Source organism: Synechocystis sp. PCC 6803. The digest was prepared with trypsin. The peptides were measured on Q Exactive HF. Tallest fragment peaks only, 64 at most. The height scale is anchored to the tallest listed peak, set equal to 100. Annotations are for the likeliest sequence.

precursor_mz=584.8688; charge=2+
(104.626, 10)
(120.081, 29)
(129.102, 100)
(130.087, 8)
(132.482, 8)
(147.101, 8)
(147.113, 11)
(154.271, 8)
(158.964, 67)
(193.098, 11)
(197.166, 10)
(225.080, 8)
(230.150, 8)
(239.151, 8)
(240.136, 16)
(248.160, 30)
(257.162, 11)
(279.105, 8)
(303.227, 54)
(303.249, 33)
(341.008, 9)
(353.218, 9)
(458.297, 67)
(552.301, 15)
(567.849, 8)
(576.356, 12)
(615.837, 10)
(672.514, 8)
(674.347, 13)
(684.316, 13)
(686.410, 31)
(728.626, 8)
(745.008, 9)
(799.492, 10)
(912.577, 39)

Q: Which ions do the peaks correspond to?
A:
y1	147.113
y2	248.160
y4	458.297
y6	686.410
y7	799.492
y8	912.577
b2	257.162
y1-H2O	129.102
y1-NH3	130.087
y2-H2O	230.150
b2-H2O	239.151
b2-NH3	240.136
b3-NH3	353.218
prec-NH3^2	576.356

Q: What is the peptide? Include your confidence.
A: KQLIEVPLTK (near certain, 99%)

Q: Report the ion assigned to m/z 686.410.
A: It is y6 at m/z 686.410: the last 6 residues (EVPLTK), charge 1+.

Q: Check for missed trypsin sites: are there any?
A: 1 (after K1).

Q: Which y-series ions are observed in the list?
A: y1, y2, y4, y6, y7 and y8.